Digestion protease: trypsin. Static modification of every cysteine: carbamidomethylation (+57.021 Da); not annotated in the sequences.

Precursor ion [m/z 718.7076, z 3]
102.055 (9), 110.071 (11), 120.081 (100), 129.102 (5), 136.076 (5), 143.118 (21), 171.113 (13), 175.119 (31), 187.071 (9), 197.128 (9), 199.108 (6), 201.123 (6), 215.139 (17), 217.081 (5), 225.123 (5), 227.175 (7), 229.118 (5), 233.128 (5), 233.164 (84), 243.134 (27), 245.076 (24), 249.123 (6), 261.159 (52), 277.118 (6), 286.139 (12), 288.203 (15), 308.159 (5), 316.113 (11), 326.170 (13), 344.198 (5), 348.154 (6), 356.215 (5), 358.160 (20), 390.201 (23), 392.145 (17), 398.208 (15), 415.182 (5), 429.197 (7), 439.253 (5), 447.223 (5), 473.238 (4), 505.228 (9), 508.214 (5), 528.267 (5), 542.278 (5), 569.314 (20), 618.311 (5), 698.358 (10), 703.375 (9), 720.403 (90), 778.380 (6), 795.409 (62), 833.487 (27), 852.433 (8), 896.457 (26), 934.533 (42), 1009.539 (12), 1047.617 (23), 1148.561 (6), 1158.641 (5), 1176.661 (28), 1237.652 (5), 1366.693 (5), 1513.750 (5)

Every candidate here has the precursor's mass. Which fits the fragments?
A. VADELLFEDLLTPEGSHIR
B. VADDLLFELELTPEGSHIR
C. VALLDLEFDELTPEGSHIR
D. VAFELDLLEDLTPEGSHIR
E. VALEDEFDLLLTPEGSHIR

Candidate A, VADELLFEDLLTPEGSHIR.

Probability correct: 99%
Annotation: imm. F = 120.081 | y7 = 795.409 | y1 = 175.119 | y8 = 896.457 | internal-LFE = 390.201 | a2 = 143.118 | y5 = 569.314 | internal-DEL = 358.160 | internal-FED = 392.145 | y7²⁺ = 398.208 | y2 = 288.203 | b2 = 171.113 | b3 = 286.139 | y9 = 1009.539 | internal-ADE = 316.113 | imm. H = 110.071 | y6 = 698.358 | imm. E = 102.055 | internal-LFED = 505.228 | internal-ADEL = 429.197 | y7-NH3 = 778.380 | y11 = 1237.652 | internal-ELL = 356.215 | y12 = 1366.693 | b4 = 415.182 | internal-PEGSH = 508.214 | y13 = 1513.750 | b5 = 528.267